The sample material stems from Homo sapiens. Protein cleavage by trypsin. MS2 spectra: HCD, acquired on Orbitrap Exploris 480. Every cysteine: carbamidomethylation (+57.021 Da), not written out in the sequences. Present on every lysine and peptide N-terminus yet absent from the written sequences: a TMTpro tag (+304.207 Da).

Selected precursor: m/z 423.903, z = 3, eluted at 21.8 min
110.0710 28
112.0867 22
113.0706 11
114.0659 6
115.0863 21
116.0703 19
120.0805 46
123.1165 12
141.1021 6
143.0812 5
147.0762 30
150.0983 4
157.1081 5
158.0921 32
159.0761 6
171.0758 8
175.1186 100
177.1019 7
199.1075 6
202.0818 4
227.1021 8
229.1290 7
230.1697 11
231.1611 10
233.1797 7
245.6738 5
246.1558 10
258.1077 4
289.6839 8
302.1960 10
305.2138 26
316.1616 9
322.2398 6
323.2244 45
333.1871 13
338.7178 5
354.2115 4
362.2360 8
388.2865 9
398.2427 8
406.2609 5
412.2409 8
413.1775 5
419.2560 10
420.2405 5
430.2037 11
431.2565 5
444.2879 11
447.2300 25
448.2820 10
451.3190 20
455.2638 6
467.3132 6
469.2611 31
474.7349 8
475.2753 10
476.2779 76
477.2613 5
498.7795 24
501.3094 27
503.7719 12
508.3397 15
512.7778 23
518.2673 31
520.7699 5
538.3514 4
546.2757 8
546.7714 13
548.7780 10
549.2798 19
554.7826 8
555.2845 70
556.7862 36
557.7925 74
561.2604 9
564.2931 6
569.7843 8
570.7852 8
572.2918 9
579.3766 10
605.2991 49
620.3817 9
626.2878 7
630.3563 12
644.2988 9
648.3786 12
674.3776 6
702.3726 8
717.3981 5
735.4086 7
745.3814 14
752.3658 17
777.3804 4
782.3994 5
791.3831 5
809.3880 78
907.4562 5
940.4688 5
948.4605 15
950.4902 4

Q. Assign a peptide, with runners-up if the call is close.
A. RGFSANSAR - 99%

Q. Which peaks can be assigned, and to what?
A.
ion	m/z
y1	175.1186
y2	246.1558
y3	333.1871
y4	447.2300
y5	518.2673
y6	605.2991
y7	752.3658
y8	809.3880
b1++	231.1611
b5++	412.2409
b6++	469.2611
b7++	512.7778
y1-H2O	157.1081
y1-NH3	158.0921
y2-NH3	229.1290
y3-NH3	316.1616
y4-NH3	430.2037
y8-H2O	791.3831
b2-NH3	501.3094
b3-NH3	648.3786
b4-NH3	735.4086
b7-H2O++	503.7719
imm(R-NH3)	112.0867
imm(F)	120.0805
cleaved tag	305.2138

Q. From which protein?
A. Keratin, type II cytoskeletal 6A (KRT6A, P02538), residues 16 to 24 (shared; other genes: 2).

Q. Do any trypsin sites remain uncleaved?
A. 1, C-terminal to R1.

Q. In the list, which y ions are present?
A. y1, y2, y3, y4, y5, y6, y7 and y8.

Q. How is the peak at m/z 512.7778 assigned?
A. m/z 512.7778, ion b7++, the first 7 residues (RGFSANS), charge 2+.